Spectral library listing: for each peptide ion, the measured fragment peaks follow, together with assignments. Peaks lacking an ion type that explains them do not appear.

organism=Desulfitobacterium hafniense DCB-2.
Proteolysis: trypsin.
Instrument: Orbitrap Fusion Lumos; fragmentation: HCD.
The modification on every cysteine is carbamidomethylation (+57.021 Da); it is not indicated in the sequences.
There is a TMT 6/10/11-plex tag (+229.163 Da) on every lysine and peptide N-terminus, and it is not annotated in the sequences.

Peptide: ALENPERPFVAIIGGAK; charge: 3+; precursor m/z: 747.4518
217.136	18	internal PF-CO
230.172	100	intact tag
245.131	20	internal PF
273.215	21	a1
301.211	45	b1
344.201	15	internal PFV
376.280	29	y1
414.296	29	b2
415.238	19	internal PFVA
504.340	23	y3
515.345	11	a3
520.296	19	b7++
543.341	51	b3
561.362	89	y4
657.385	83	b4
674.448	55	y5
679.437	12	y11++
691.894	12	b10++
727.412	29	b11++
783.956	21	b12++
787.533	20	y6
792.486	12	y13++
792.987	16	y13++ M+1
840.998	14	y14-NH3++
849.508	14	y14++
850.010	19	y14++ M+1
858.571	29	y7
883.483	19	b6
1022.558	34	b7-NH3
1201.763	25	y10
ID confidence: confident

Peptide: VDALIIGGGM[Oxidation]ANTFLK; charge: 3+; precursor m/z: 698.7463
120.082	4	imm(F)
172.073	5	internal GGG
198.089	4	internal NT-H2O
205.066	4	internal GM[Oxidation]
216.100	6	internal NT
230.172	21	intact tag
262.088	3	internal GGM[Oxidation]
287.137	4	internal ANT
301.246	4	a1
319.110	7	internal GGGM[Oxidation]
329.241	6	b1
376.279	49	y1
390.148	3	internal GM[Oxidation]AN
444.270	25	b2
487.312	4	a3
489.364	48	y2
515.307	42	b3
600.397	12	a4
628.392	100	b4
636.434	33	y3
713.482	9	a5
719.472	4	y4-H2O
737.482	20	y4
741.477	99	b5
833.515	6	y5-H2O
834.502	8	y5-NH3
851.526	14	y5
854.562	23	b6
905.541	6	y6-NH3
911.584	9	b7
922.564	10	y6
968.606	7	b8
1025.628	15	b9
1176.667	4	y10-CH4SO
ID confidence: confident